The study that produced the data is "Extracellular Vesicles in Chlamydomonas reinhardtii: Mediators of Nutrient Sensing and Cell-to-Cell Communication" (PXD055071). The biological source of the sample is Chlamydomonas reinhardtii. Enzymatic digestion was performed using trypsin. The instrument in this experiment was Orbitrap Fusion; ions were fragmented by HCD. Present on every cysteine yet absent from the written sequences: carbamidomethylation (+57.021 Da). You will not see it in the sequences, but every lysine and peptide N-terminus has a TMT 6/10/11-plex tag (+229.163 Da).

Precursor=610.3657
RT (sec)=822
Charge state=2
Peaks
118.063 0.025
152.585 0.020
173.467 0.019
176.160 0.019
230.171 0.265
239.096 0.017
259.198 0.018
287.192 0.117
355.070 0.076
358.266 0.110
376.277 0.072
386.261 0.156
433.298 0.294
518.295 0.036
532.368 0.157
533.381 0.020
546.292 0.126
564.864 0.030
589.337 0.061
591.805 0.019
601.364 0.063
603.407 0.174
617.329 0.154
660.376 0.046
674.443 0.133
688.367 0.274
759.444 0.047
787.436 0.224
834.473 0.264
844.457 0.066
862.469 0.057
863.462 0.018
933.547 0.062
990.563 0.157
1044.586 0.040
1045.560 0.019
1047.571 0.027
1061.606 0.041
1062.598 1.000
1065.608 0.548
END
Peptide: GVCAAVGK, 99%
Elemental formula: C47[13C]8H96N12[15N]2O14S
Monoisotopic mass: 1218.7160 Da
Precursor mass error: +0.7 ppm
Backbone bonds with an ion: 7 of 7
Stretches of unproven order: none
Labelled peaks: 230.17 tag ion, 259.20 a1, 287.19 b1, 358.27 a2, 376.28 y1, 386.26 b2, 433.30 y2, 518.30 a3, 532.37 y3, 546.29 b3, 589.34 a4, 601.36 p-18^2+, 603.41 y4, 617.33 b4, 660.38 a5, 674.44 y5, 688.37 b5, 759.44 a6, 787.44 b6, 834.47 y6, 844.46 b7, 933.55 y7